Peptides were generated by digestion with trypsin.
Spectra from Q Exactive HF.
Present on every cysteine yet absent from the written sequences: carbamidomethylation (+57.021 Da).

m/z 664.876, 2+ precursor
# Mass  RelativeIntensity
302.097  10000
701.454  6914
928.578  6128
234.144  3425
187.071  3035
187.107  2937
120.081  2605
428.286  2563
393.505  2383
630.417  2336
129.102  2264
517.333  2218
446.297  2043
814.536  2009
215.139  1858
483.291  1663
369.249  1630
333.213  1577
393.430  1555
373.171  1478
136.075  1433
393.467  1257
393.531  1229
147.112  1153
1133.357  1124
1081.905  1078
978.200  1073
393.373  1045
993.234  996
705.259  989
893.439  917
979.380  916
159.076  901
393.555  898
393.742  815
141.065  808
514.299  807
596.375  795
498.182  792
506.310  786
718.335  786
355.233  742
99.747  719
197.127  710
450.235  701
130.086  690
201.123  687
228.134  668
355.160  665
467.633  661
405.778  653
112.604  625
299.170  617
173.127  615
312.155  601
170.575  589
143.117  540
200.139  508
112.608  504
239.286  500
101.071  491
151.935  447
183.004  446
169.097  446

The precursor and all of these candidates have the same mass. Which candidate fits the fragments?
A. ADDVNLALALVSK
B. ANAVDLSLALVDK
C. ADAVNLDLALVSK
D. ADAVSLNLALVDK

A

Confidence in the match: 0.99
Labelled peaks:
ion	m/z
y1	147.112
y2	234.144
y3	333.213
y4	446.297
y5	517.333
y6	630.417
y7	701.454
y8	814.536
y9	928.578
b2	187.071
b3	302.097
y1-H2O	129.102
y1-NH3	130.086
y4-H2O	428.286
b5-NH3	498.182
a2	159.076
internal VS-H2O	169.097
internal VS	187.107
internal NL-CO	200.139
internal NL	228.134
internal NLA	299.170
internal LALA	369.249